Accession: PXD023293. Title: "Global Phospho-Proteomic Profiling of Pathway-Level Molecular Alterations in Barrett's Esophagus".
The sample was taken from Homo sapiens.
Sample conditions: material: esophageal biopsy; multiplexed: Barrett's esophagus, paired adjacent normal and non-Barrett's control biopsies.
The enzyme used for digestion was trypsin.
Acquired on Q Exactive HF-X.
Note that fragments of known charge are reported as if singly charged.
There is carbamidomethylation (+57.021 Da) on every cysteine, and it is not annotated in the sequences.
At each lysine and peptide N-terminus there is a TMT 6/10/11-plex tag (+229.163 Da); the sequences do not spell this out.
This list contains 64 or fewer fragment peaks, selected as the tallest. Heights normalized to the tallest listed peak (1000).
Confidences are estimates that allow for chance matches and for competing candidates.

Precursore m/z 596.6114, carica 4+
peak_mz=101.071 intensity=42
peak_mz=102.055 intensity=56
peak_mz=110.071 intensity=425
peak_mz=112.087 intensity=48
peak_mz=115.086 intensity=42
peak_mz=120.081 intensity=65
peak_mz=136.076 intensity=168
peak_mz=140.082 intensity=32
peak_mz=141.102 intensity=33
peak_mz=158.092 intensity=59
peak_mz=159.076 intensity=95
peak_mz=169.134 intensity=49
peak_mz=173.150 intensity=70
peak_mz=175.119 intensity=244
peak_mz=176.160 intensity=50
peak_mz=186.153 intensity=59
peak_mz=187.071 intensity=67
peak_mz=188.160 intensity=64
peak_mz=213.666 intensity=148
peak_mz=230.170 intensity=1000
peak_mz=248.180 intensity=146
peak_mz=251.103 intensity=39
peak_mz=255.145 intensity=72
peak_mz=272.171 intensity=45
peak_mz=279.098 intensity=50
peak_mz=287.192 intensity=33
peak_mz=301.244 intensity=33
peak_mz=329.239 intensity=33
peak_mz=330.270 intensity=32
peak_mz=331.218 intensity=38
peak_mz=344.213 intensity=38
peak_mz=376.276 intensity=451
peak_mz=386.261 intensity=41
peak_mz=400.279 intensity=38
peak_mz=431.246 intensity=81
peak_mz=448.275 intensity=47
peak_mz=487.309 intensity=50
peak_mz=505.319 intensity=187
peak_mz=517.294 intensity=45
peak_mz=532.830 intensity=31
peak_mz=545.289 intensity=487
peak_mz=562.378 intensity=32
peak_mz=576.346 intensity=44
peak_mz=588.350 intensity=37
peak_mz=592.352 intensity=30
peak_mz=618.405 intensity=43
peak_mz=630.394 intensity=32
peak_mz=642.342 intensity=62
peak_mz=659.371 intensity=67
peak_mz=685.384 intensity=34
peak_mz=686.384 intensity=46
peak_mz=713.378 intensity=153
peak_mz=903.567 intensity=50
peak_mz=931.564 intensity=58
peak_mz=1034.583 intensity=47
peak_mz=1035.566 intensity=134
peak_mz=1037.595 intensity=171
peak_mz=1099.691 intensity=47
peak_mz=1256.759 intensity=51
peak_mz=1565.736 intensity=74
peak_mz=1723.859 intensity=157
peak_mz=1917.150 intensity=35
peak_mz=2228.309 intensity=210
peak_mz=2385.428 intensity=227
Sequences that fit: {"GGEKTPVSGSLKSPVPR": 0.90}
Formula: C97[13C]12H186N25[15N]3O30; Mass error: -1.6 ppm; Neutral mass: 2382.416 Da
Fragment assignments:
ion	m/z
imm. E	102.055
imm. R-NH3	112.087
y1-NH3	158.092
y1	175.119
tag ion	230.170
y2-NH3	255.145
y2	272.171
b1	287.192
b2	344.213
precursor-NH3^4+	592.352
a5	903.567
b5	931.564
y10	1256.759